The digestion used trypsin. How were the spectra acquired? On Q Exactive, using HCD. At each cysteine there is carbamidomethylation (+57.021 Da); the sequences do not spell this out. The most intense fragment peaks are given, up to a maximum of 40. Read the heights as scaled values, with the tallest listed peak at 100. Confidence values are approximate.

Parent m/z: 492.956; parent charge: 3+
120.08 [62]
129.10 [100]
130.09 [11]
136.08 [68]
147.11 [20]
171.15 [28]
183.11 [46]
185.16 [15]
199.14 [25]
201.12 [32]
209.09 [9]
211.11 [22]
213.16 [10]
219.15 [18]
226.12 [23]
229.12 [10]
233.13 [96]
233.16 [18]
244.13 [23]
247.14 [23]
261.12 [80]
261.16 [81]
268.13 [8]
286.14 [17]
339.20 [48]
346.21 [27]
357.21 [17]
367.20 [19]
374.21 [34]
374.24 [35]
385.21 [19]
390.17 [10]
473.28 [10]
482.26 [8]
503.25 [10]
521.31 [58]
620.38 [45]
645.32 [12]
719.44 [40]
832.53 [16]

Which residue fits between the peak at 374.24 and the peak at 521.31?
The gap equals 147.07 and corresponds to phenylalanine (F), which has a residue mass of 147.07.

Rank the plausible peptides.
Q(deam)VGVPYIVVFLNK, probability 0.98

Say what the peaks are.
120.08 Imm-F, 129.10 y1-H2O, 130.09 y1-NH3, 136.08 Imm-Y, 147.11 y1, 171.15 internal VV-CO, 185.16 internal IV-CO, 199.14 internal VV, 201.12 a2, 211.11 b2-H2O, 213.16 internal IV, 219.15 internal VF-CO, 229.12 b2, 233.13 internal PY-CO, 244.13 y2-NH3, 247.14 internal VF, 261.12 internal PY, 261.16 y2, 268.13 b3-H2O, 286.14 b3, 346.21 internal VVF, 357.21 y3-NH3, 367.20 b4-H2O, 374.21 internal PYI, 374.24 y3, 385.21 b4, 473.28 internal VPYI, 482.26 b5, 521.31 y4, 620.38 y5, 645.32 b6, 719.44 y6, 832.53 y7

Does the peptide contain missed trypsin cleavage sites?
Zero.

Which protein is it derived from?
Elongation factor Tu (tuf, A3DJ00, Acetivibrio thermocellus), residues 125 to 137 (not unique: other genes encoding it, 1).